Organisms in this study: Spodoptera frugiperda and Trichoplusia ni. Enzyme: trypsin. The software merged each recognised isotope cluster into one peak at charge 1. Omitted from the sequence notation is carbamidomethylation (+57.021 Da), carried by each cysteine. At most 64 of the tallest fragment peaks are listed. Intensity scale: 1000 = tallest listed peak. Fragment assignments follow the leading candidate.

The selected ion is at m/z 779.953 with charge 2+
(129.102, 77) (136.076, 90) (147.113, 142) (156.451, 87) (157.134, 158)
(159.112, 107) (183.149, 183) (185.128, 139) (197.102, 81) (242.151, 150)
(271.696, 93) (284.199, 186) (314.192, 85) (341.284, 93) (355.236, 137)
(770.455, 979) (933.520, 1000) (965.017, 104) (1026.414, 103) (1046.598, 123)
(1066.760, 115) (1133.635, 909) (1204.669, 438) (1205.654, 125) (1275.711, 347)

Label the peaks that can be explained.
y7 770.46
y8 933.52
y9 1046.60
y10 1133.64
y11 1204.67
y12 1275.71
b2 185.13
b3 284.20
b4 355.24
a2 157.13
int VAA 242.15
Y immonium 136.08

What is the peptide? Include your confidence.
AIVAASLYPNIATVR 99%